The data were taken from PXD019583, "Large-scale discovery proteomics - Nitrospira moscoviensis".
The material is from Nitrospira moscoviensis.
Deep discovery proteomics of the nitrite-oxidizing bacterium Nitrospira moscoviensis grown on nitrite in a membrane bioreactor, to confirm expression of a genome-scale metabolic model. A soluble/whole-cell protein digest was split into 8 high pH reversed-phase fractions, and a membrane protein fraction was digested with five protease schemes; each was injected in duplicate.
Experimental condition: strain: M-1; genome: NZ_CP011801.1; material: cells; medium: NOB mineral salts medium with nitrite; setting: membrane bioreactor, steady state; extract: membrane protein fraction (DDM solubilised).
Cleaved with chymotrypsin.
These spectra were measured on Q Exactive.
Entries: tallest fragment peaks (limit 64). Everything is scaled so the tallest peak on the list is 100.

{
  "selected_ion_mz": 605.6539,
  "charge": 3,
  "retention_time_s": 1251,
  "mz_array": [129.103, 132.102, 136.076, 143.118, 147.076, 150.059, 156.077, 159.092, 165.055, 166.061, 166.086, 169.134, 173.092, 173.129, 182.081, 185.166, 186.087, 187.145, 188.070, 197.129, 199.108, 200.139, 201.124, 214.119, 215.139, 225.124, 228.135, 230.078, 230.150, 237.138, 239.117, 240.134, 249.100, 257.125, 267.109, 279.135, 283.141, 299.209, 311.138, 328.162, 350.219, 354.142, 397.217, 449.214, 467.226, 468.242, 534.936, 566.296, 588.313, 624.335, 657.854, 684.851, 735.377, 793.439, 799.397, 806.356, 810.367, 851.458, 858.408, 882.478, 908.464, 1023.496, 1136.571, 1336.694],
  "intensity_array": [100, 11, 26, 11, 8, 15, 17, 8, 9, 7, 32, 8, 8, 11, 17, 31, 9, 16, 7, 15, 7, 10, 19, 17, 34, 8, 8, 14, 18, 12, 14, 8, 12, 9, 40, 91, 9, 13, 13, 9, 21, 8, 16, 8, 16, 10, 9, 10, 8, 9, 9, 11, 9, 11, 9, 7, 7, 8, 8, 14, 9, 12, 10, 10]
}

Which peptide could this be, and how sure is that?
IVHESLIDDARKSNAF
Estimated confidence: 0.99

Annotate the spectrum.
{"y1": 166.086, "a2": 185.166, "b3": 350.219, "y7^2+": 397.217, "y9": 1023.496, "y7": 793.439, "y10": 1136.571, "b5": 566.296, "y12": 1336.694, "y8": 908.464, "y14^3+": 534.936, "b4^2+": 240.134}